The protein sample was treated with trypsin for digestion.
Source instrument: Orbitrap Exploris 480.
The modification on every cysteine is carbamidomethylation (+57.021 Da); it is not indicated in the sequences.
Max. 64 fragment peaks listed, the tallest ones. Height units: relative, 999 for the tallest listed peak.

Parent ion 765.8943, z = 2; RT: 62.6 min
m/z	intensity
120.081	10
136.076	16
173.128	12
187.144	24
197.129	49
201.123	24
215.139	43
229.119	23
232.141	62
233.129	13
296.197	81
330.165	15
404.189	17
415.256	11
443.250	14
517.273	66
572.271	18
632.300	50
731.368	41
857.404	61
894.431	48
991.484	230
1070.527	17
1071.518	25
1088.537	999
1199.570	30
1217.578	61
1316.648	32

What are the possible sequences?
LTVEPPYVDIGDGR, secure, 99%

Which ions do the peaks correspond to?
immonium Y 136.08, internal TV-CO 173.13, a2 187.14, b2-H2O 197.13, internal TV 201.12, b2 215.14, internal VE 229.12, y2 232.14, b3-H2O 296.20, internal TVE 330.17, y4 404.19, a4 415.26, b4 443.25, y5 517.27, internal PPYVD 572.27, y6 632.30, y7 731.37, y8 894.43, y9 991.48, y10-H2O 1070.53, y10-NH3 1071.52, y10 1088.54, y11-H2O 1199.57, y11 1217.58, y12 1316.65

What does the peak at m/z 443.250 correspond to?
Identity of m/z 443.250: b4 - the first 4 residues (LTVE), charge 1+.

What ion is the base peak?
Peak at m/z 1088.537, assigned y10: the last 10 residues (PPYVDIGDGR), charge 1+.

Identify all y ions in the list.
y2, y4, y5, y6, y7, y8, y9, y10, y11 and y12.